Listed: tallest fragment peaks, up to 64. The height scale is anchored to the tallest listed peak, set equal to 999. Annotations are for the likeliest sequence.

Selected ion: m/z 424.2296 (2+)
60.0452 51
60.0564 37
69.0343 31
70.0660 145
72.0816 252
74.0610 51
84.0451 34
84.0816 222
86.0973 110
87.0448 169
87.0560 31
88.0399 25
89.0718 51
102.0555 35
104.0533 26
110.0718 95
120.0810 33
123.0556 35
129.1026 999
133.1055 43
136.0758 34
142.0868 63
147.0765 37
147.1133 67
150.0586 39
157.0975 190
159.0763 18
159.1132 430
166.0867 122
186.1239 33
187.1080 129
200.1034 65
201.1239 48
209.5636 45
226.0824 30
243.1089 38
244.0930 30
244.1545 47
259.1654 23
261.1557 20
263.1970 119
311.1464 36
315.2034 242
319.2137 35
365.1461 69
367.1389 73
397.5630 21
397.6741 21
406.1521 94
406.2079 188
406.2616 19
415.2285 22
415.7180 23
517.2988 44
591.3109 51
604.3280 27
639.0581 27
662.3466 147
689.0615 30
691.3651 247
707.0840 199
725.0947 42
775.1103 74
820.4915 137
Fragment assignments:
| m/z | ion |
|---|---|
| 147.1133 | y1+ +K |
| 315.2034 | y3+ +PA |
| 517.2988 | y5+ +TT |
| 604.3280 | y6+ +S |
| 691.3651 | y7+ +S |
| 157.0975 | b2+ +GV |
| 201.1239 | y2-NH3+ |
| 129.1026 | a2+ |
| 415.2285 | precursor-H2O++ |
| 415.7180 | precursor-NH3++ |
| 60.0452 | Imm-S |
| 70.0660 | Imm-P |
| 72.0816 | Imm-V |
| 74.0610 | Imm-T |
| 84.0816 | Imm-K-NH3 |
Possible identities: {"GVSSTTPAK": "99%"}
Elemental formula: C35H62N10O14; Explained intensity: 44%; Bonds covered: 5 of 8; Protein's organism: Homo sapiens; Precursor neutral mass: 846.445 Da; Residues whose order the peaks leave open: G1-V2, P7-A8

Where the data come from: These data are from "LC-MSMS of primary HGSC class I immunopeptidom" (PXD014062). Sample: Homo sapiens. Survey of the MHC class I immunopeptidome of primary high-grade serous ovarian cancer tumors to find tumor-specific antigens, including those from non-exonic and aberrantly expressed sequences. Each tumor was analysed separately, with some tumors injected twice; there are no treatment or control groups. Conditions of this sample: material: ovarian tumor tissue; clinical group: high-grade serous ovarian carcinoma; extract: MHC class I immunoprecipitated peptides (W6/32). Note that the peptides were measured with no protease digestion. Instrument = Q Exactive HF.